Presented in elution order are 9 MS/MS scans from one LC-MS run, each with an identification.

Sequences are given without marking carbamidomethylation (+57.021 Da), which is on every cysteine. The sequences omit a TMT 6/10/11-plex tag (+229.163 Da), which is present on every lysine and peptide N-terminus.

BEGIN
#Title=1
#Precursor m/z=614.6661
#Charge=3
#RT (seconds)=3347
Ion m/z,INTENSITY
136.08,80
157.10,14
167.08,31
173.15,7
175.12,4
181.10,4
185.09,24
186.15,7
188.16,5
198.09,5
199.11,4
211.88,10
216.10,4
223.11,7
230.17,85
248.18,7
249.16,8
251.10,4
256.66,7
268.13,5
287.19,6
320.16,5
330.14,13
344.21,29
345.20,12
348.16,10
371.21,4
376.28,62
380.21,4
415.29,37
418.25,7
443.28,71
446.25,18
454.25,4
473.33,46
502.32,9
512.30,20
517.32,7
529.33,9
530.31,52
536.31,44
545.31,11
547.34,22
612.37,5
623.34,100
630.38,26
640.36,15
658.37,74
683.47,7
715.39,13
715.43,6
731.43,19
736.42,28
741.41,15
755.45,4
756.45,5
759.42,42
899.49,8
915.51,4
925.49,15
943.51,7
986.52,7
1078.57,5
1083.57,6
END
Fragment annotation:
mz,ion
376.28,y1
536.31,y2
623.34,y3
736.42,y4
899.49,y5
986.52,y6
1083.57,y7
287.19,b1
344.21,b2
443.28,b3
530.31,b4
658.37,b5
759.42,b6
943.51,b8
512.30,b4-H2O
640.36,b5-H2O
741.41,b6-H2O
925.49,b8-H2O
415.29,a3
502.32,a4
630.38,a5
731.43,a6
915.51,a8
157.10,internal-GV
167.08,internal-PS-H2O
181.10,internal-TP-H2O
185.09,internal-PS
198.09,internal-SQ-H2O
199.11,internal-TP
216.10,internal-SQ
223.11,internal-SY-CO
251.10,internal-SY
330.14,internal-PSY-H2O
348.16,internal-PSY
136.08,Y immonium
230.17,intact tag
Shortlist:
1. GGVSQTPSYLSCK (confidence 0.99)
Molecular formula: C74[13C]8H134N18[15N]2O25S
Theoretical neutral mass: 1840.9759 Da
Precursor error: +0.3 ppm
Peptide ends: one end was not made by the enzyme

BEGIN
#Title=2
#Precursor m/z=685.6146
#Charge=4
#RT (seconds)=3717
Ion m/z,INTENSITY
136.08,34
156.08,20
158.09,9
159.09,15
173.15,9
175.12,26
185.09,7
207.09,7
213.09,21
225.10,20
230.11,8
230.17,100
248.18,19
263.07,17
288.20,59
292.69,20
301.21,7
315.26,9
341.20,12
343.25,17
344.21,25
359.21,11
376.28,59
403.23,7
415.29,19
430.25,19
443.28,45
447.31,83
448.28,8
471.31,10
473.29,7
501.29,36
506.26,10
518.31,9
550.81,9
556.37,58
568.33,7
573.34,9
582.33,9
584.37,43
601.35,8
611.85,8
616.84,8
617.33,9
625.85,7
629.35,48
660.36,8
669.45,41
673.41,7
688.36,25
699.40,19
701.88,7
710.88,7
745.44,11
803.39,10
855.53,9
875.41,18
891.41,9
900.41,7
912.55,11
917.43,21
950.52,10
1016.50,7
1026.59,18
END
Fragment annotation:
mz,ion
376.28,y1
447.31,y2
584.37,y3
292.69,y3^2+
699.40,y4
344.21,b1
443.28,b2
556.37,b3
669.45,b4
855.53,b5
912.55,b6
1026.59,b7
582.33,b8^2+
625.85,b9^2+
616.84,b9-H2O^2+
617.33,b9-NH3^2+
660.36,b10-H2O^2+
710.88,b11-H2O^2+
415.29,a2
185.09,internal-PD-CO
207.09,internal-HS-H2O
213.09,internal-PD
225.10,internal-HS
230.11,internal-TQ
136.08,Y immonium
159.09,W immonium
230.17,intact tag
Shortlist:
1. NVIIWGNHSSTQYPDVN[+0.9840]HAK (confidence 0.95)
2. NVIIWGNHSSTQYPDVNHAK picked at isotope +1 (confidence 0.05)
The extra dalton could be deamidation or an isotope peak.
Molecular formula: C117[13C]8H189N31[15N]2O36
Theoretical neutral mass: 2738.4182 Da
Precursor error: +4.0 ppm

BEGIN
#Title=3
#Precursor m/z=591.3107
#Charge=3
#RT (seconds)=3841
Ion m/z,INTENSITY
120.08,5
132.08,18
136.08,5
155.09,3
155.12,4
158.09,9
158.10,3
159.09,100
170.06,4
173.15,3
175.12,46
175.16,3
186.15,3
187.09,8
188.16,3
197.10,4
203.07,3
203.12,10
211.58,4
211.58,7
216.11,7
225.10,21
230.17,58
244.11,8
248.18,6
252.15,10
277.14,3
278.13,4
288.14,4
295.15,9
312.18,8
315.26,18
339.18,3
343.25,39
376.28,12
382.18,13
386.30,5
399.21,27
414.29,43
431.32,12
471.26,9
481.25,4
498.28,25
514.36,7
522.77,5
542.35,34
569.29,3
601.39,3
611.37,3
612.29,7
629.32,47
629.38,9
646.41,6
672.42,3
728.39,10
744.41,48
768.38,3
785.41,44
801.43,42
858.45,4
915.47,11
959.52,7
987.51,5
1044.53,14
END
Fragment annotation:
mz,ion
175.12,y1
312.18,y2
399.21,y3
498.28,y4
629.32,y5
728.39,y6
785.41,y7
343.25,b1
414.29,b2
542.35,b3
629.38,b4
744.41,b5
801.43,b6
987.51,b7
1044.53,b8
158.09,y1-NH3
295.15,y2-NH3
382.18,y3-NH3
481.25,y4-NH3
612.29,y5-NH3
768.38,y7-NH3
611.37,b4-H2O
315.26,a1
386.30,a2
514.36,a3
601.39,a4
959.52,a7
197.10,internal-SH-CO
203.07,internal-SN[+0.9840]
216.11,internal-GW-CO
225.10,internal-SH
244.11,internal-GW
288.14,internal-GVM
159.09,W immonium
230.17,intact tag
Shortlist:
1. LAQSN[+0.9840]GWGVMVSHR (confidence 0.99)
Molecular formula: C74[13C]4H123N22[15N]O22S
Theoretical neutral mass: 1770.9038 Da
Precursor error: +3.6 ppm

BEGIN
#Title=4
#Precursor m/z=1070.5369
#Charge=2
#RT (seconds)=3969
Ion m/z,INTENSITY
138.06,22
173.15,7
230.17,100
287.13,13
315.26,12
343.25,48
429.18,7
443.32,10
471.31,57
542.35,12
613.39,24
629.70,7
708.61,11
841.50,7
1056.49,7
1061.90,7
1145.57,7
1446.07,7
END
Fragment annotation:
mz,ion
287.13,y3
1056.49,y11
343.25,b1
471.31,b2
542.35,b3
613.39,b4
841.50,b6
315.26,a1
443.32,a2
429.18,internal-PAME
230.17,intact tag
Shortlist:
1. LQAALDNEAGGRPAMEPGN (confidence 0.90)
Molecular formula: C86[13C]4H147N26[15N]O31S
Theoretical neutral mass: 2139.0582 Da
Precursor error: +0.5 ppm
Peptide ends: one end was not made by the enzyme

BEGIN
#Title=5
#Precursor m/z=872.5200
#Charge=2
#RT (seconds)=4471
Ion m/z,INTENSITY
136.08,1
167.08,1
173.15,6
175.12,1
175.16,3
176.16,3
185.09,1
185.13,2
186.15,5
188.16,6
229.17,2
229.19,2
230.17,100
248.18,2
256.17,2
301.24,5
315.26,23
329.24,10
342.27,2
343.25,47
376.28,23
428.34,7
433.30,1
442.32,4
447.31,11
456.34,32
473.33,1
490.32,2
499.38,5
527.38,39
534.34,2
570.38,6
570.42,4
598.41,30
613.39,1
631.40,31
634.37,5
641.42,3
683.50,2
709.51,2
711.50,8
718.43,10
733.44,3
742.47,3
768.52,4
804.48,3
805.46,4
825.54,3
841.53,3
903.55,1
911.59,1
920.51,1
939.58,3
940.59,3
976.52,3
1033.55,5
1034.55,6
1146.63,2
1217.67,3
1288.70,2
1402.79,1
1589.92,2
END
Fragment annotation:
mz,ion
376.28,y1
447.31,y2
534.34,y3
631.40,y4
718.43,y5
805.46,y6
976.52,y8
1033.55,y9
1146.63,y10
1217.67,y11
1288.70,y12
343.25,b1
456.34,b2
527.38,b3
598.41,b4
711.50,b5
768.52,b6
825.54,b7
939.58,b8
613.39,y4-H2O
315.26,a1
428.34,a2
499.38,a3
570.42,a4
683.50,a5
911.59,a8
167.08,internal-SP-H2O
185.09,internal-SP
185.13,internal-LA
256.17,internal-LAA
230.17,intact tag
940.59,b8 isotope
1034.55,y9 isotope
Shortlist:
1. LLAALGGNSSPSAK (confidence 0.99)
Molecular formula: C71[13C]8H136N18[15N]2O23
Theoretical neutral mass: 1743.0296 Da
Precursor error: -2.4 ppm
Peptide ends: one end was not made by the enzyme

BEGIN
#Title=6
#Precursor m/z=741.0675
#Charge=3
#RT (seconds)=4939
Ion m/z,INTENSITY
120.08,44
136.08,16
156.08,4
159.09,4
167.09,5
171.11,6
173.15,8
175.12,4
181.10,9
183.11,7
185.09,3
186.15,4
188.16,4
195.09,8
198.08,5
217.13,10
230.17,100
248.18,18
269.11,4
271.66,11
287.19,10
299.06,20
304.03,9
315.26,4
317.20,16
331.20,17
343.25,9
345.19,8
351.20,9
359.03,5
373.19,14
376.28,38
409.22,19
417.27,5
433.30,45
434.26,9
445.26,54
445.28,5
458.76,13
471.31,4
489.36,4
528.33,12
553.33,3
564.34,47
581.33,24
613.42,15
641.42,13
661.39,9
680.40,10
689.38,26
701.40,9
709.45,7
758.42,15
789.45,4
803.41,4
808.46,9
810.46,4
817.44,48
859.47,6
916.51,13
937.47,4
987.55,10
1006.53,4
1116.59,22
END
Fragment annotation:
mz,ion
376.28,y1
433.30,y2
564.34,y3
701.40,y4
351.20,y4^2+
758.42,y5
859.47,y6
1006.53,y7
317.20,b1
445.26,b2
689.38,b4
817.44,b5
916.51,b6
987.55,b7
1116.59,b8
417.27,a2
661.39,a4
789.45,a5
167.09,internal-GH-CO
171.11,internal-VA
195.09,internal-GH
269.11,internal-HM
373.19,internal-QPF
120.08,F immonium
230.17,intact tag
Shortlist:
1. SQPFQVAEVFTGHMGK (confidence 0.99)
Molecular formula: C95[13C]8H159N23[15N]2O27S
Theoretical neutral mass: 2220.1767 Da
Precursor error: +1.8 ppm
Peptide ends: one end was not made by the enzyme

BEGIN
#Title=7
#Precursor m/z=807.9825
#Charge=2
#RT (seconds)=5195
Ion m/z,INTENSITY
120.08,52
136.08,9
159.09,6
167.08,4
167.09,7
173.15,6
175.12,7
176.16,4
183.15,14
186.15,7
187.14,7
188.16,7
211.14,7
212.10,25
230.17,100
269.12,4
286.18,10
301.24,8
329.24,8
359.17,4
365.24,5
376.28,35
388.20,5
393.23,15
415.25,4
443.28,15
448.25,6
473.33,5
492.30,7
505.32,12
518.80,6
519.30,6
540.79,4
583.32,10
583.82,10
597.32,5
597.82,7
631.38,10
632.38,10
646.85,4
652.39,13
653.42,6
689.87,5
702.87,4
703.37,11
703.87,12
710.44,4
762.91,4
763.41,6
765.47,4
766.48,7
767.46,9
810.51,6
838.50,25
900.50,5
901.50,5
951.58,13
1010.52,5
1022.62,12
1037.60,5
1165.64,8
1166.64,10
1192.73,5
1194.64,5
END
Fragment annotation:
mz,ion
286.18,y3
329.24,b1
443.28,b2
653.42,b4
710.44,b5
767.46,b6
838.50,b7
951.58,b8
1022.62,b9
1192.73,b11
301.24,a1
810.51,a7
230.17,intact tag
Shortlist:
1. VNPLGGAIALGHPLG (confidence 0.99)
Molecular formula: C71[13C]4H124N19[15N]O19
Theoretical neutral mass: 1613.9456 Da
Precursor error: +3.0 ppm
Peptide ends: one end was not made by the enzyme

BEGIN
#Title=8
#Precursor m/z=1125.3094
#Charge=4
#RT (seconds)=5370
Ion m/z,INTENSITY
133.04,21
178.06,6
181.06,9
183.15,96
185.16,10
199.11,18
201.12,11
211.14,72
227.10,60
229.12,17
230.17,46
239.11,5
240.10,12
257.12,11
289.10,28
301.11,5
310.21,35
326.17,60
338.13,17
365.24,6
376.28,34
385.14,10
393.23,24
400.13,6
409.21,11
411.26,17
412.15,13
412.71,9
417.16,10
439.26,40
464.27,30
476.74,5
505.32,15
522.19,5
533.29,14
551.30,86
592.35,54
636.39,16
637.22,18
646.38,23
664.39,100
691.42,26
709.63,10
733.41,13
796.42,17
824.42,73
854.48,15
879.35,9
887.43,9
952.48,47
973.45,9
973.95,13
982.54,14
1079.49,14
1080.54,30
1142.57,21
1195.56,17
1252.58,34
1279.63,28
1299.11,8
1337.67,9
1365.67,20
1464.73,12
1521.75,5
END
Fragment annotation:
mz,ion
376.28,y1
505.32,y2
592.35,y3
691.42,y4
854.48,y5
982.54,y6
1142.57,y7
1279.63,y8
1521.75,y10
887.43,y12^2+
973.45,y14^2+
1079.49,y16^2+
393.23,b1
464.27,b2
551.30,b3
664.39,b4
824.42,b5
952.48,b6
1080.54,b7
1195.56,b8
1252.58,b9
1365.67,b10
1464.73,b11
533.29,b3-H2O
646.38,b4-H2O
365.24,a1
636.39,a4
796.42,a5
1337.67,a10
183.15,internal-PI-CO
199.11,internal-EP-CO
201.12,internal-SI
211.14,internal-PI
227.10,internal-EP
229.12,internal-VE
257.12,internal-QQ
289.10,internal-CQ
301.11,internal-QN[+0.9840]G
310.21,internal-LVP
326.17,internal-VEP
385.14,internal-PDGD
417.16,internal-CQQ
439.26,internal-PIVE
522.19,internal-PDGDH
637.22,internal-PDGDHD
133.04,C(cam) immonium
230.17,intact tag
973.95,y14^2+ isotope
Shortlist:
1. YASICQQN[+0.9840]GLVPIVEPEVLPDGDHDLEHCQYVSEK (confidence 0.99)
Molecular formula: C191[13C]8H307N47[15N]2O65S2
Theoretical neutral mass: 4497.1874 Da
Precursor error: +4.7 ppm

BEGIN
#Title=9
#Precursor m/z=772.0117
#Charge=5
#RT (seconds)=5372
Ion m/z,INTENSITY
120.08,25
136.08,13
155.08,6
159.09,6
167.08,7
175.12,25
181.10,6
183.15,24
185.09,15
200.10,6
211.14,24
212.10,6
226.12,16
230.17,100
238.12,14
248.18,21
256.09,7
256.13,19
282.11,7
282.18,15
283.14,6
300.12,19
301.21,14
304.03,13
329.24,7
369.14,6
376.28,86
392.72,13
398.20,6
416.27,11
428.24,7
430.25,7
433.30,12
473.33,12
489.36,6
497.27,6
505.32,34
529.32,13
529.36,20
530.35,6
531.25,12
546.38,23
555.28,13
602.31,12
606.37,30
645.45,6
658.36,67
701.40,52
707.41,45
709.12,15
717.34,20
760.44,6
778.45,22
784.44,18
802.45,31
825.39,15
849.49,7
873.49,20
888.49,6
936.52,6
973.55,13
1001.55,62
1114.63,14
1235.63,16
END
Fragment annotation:
mz,ion
376.28,y1
505.32,y2
606.37,y3
707.41,y4
778.45,y5
849.49,y6
936.52,y7
1235.63,y10
329.24,b1
416.27,b2
529.36,b3
701.40,b5
802.45,b6
873.49,b7
1001.55,b8
1114.63,b9
760.44,y5-H2O
784.44,b6-H2O
973.55,a8
155.08,internal-GP
167.08,internal-PS-H2O
183.15,internal-IP-CO
185.09,internal-PS
200.10,internal-AQ
211.14,internal-IP
226.12,internal-PQ
238.12,internal-PSA-H2O
256.13,internal-PSA
282.11,internal-SDP-H2O
282.18,internal-PLA
283.14,internal-QGP
300.12,internal-SDP
398.20,internal-PQAT
497.27,internal-PSALQ
555.28,internal-PLAASD
230.17,intact tag
Shortlist:
1. VSLGDTAQIPSALQGPQATPLAASDPSDSAATTEK picked at isotope +2 (confidence 0.90)
Molecular formula: C159[13C]8H275N41[15N]2O60
Theoretical neutral mass: 3852.9999 Da

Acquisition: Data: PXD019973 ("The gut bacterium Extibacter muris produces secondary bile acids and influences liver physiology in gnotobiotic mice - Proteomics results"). Species of origin: Mus musculus. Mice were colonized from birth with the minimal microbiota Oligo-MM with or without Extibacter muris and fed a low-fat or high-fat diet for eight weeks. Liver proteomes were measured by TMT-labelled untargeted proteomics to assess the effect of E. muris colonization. Conditions of this sample: material: liver. Protein cleavage by trypsin. Spectra from Q Exactive HF.